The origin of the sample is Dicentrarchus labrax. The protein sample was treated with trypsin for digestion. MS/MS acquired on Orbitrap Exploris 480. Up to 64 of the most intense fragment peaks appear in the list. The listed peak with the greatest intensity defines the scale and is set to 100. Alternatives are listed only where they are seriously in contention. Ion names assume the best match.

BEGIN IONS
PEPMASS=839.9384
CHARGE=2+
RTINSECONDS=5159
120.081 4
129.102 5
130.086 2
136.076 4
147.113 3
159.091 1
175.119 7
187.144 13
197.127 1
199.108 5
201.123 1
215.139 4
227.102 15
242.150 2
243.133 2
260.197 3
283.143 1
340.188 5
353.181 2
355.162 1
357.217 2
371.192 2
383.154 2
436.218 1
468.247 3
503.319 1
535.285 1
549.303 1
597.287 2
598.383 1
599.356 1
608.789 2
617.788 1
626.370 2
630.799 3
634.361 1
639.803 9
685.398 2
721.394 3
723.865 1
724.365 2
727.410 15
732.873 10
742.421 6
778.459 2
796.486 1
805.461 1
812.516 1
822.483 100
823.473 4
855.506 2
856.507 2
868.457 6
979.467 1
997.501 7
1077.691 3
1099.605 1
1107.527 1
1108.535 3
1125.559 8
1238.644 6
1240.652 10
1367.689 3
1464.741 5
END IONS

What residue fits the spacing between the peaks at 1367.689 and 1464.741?
Delta = 97.052; match: proline (P) (residue mass 97.053).

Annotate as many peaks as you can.
147.11 = y1, 260.20 = y2, 503.32 = y5, 634.36 = y6, 721.39 = y7, 868.46 = y8, 997.50 = y9, 1125.56 = y10, 1238.64 = y11, 1367.69 = y12, 1464.74 = y13, 732.87 = y13^2, 215.14 = b2, 129.10 = y1-H2O, 130.09 = y1-NH3, 1108.54 = y10-NH3, 723.87 = y13-H2O^2, 724.37 = y13-NH3^2, 197.13 = b2-H2O, 187.14 = a2, 340.19 = int. LPE, 353.18 = int. EIQ-H2O, 371.19 = int. EIQ, 468.25 = int. PEIQ, 597.29 = int. PEIQE, 120.08 = imm(F)

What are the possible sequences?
{"TLPEIQEFSMSGVLK": "high"}

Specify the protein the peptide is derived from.
Apolipoprotein Ba (apoba, A0A8C4DSJ0), residues 2006 to 2020.

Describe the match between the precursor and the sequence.
Calculation gives m/z 839.9397, hence an error of -1.5 ppm.

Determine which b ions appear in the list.
b2.

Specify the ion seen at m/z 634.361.
Peak at m/z 634.361, assigned y6: the last 6 residues (MSGVLK), charge 1+.